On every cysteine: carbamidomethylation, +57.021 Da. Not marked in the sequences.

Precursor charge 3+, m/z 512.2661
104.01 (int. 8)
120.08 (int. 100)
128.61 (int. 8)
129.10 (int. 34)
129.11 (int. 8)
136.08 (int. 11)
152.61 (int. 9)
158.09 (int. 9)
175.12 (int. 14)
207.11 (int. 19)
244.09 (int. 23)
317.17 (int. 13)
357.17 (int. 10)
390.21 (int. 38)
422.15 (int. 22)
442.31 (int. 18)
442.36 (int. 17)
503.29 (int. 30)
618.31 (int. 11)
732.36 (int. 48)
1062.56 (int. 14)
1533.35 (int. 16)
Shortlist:
  ENILSFVNDINTR, 50%
  ENLLSFVNDINTR, 50%
Assigned peaks under the best match:
104.01 (int. 8) [?]
120.08 (int. 100) [imm(F)]
128.61 (int. 8) [?]
129.10 (int. 34) [?]
129.11 (int. 8) [imm(R)]
136.08 (int. 11) [?]
152.61 (int. 9) [?]
158.09 (int. 9) [y(1)-17]
175.12 (int. 14) [y(1)]
207.11 (int. 19) [?]
244.09 (int. 23) [b(2)]
317.17 (int. 13) [?]
357.17 (int. 10) [b(3)]
390.21 (int. 38) [y(3)]
422.15 (int. 22) [?]
442.31 (int. 18) [?]
442.36 (int. 17) [?]
503.29 (int. 30) [y(4)]
618.31 (int. 11) [?]
732.36 (int. 48) [y(6)]
1062.56 (int. 14) [?]
1533.35 (int. 16) [?]

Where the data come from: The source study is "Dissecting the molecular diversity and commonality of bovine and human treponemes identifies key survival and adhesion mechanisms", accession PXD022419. Sample details: material: cell pellet. Digestion of the proteins employed trypsin. Run on Q Exactive.